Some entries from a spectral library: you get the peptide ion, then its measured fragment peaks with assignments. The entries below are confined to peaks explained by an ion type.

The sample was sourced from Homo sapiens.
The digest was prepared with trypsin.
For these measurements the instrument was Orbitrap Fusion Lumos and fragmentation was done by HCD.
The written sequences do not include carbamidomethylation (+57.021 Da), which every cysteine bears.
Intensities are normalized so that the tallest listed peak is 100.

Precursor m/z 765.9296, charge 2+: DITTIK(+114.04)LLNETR
175.119/10 y1
201.123/51 a2
229.118/26 b2
276.167/19 y2
405.214/14 y3
413.205/31 b4-H2O
431.217/17 b4
519.253/27 y4
526.288/14 b5-H2O
632.335/38 y5
745.423/56 y6
970.522/14 y7-NH3
987.560/100 y7
1100.641/40 y8
1201.686/32 y9
1302.739/29 y10
Probability: 99%

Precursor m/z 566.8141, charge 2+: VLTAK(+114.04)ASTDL
132.101/15 y1
185.164/100 a2
213.159/33 b2
247.129/19 y2
314.180/13 internal-AK(+114.04)
415.232/20 internal-TAK(+114.04)
486.264/17 internal-TAK(+114.04)A
627.377/11 b5
748.388/16 y6
920.468/38 y8
Probability: 99%